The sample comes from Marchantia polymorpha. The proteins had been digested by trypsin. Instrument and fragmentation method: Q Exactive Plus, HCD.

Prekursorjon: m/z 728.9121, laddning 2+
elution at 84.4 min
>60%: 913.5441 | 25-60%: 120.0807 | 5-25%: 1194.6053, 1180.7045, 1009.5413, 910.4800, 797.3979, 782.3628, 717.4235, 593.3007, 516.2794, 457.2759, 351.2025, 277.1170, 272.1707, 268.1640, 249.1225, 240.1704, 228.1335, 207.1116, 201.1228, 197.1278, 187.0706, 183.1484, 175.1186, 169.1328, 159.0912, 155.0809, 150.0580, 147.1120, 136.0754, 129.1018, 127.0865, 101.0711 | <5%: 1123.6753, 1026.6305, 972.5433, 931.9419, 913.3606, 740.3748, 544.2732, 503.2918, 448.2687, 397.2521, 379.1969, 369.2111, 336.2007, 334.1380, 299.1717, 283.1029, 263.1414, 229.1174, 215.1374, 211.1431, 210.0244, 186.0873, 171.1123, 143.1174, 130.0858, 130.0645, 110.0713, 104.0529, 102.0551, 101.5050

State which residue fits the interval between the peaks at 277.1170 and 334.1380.
Taking the difference yields 57.0210, in agreement with glycine (G), residue mass 57.0215.

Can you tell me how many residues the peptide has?
Residue count: 13.

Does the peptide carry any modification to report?
None.

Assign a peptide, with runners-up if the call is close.
1. FEGPIPVTLSQIR (99%)

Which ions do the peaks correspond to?
913.5441: y8, 120.0807: imm. F, 457.2759: y8^2, 717.4235: y6, 516.2794: a5, 175.1186: y1, 1180.7045: y11, 249.1225: a2, 101.0711: imm. Q, 268.1640: int GPI, 277.1170: b2, 102.0551: imm. E, 503.2918: y4, 544.2732: b5, 1123.6753: y10, 334.1380: b3, 1026.6305: y9, 448.2687: y8-H2O^2

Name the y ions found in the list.
y1, y4, y6, y8, y9, y10 and y11.

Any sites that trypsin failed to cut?
No missed sites.

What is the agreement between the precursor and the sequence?
We calculate m/z 728.9116, so the error is +0.7 ppm.

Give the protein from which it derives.
Protein kinase domain-containing protein (AXG93_3102s1100, A0A176W8E8), residues 492 to 504.